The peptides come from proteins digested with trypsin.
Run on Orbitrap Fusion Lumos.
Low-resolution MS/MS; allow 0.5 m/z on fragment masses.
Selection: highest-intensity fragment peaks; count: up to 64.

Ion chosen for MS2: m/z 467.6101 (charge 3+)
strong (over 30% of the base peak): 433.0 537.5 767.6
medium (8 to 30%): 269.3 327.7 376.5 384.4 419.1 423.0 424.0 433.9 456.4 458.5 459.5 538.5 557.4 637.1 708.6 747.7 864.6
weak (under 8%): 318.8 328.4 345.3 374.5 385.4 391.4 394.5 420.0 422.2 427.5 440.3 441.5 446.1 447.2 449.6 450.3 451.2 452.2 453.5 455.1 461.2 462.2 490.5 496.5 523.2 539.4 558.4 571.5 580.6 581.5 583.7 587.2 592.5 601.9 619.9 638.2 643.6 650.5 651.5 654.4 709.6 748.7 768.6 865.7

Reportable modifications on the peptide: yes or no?
Modifications to report: none.

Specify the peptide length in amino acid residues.
The peptide has 12 residues.

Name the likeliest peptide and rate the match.
DVILPLVNYNLK
Certainty: 90%

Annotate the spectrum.
y4 or y9^2	537.5
y4^2	269.3
b8	864.6
b8 M+1	865.7
y3	374.5
b3	328.4

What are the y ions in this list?
y3 and y4.

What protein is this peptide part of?
Lipid-binding serum glycoprotein C-terminal domain-containing protein (SELMODRAFT_138877, D8TG90), residues 457 to 468 (not unique: other genes encoding it, 1).

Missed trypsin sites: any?
It has none.

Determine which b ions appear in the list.
b3 and b8.